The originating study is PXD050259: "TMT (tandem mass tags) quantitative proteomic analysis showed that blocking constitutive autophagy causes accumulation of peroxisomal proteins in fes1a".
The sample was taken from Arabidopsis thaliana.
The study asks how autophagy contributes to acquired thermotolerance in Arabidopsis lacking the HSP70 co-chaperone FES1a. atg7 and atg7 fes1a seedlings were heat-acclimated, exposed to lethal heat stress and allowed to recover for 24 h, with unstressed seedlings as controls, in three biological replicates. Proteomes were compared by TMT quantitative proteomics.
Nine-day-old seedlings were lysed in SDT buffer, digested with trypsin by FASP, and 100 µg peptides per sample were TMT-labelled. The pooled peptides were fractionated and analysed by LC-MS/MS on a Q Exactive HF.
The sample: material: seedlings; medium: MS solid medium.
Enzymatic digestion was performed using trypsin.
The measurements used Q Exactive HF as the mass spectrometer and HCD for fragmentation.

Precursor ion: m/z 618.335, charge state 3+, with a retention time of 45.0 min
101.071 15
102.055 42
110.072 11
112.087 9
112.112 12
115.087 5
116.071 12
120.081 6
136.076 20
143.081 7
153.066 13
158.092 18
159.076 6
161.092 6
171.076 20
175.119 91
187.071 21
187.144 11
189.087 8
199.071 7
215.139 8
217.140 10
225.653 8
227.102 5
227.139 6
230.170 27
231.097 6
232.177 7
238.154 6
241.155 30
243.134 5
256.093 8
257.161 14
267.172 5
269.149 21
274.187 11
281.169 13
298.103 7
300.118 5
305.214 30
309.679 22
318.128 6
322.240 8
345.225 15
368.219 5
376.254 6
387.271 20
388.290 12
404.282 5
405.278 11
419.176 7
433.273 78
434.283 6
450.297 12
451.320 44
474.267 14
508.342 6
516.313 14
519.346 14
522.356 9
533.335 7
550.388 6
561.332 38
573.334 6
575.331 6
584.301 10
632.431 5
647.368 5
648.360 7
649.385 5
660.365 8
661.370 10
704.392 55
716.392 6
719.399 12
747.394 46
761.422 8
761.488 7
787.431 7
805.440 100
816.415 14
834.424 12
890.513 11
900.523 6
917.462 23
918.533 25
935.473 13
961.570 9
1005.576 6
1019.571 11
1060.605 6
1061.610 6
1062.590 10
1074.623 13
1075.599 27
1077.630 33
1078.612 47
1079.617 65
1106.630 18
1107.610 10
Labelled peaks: y1+ +R at 175.119 | y2+ +V at 274.187 | y3+ +I at 387.271 | y4+ +E at 516.313 | y6+ +ST at 704.392 | y7+ +T at 805.440 | y9+ +TL at 1019.571 | b1+ +(tmtpro)-Q at 433.273 | b2+ +Q at 561.332 | b4+ +GE at 747.394 | b5+ +S at 834.424 | b6+ +T at 935.473 | y1-NH3+ at 158.092 | y2-NH3+ at 257.161 | y7-H2O+ at 787.431 | b5-H2O+ at 816.415 | b6-H2O+ at 917.462 | a1+ at 405.278 | a2+ at 533.335 | a4+ at 719.399 | int EST-H2O at 300.118 | int EST at 318.128 | int TSTE at 419.176 | imm Q at 101.071 | imm E at 102.055 | imm R-NH3 at 112.087 | whole tag at 305.214
Proposed peptide: (tmtpro)-QQGESTLTSTEIVR - high
Modified residues: a TMTpro tag on the N-terminus
Matched intensity: 44%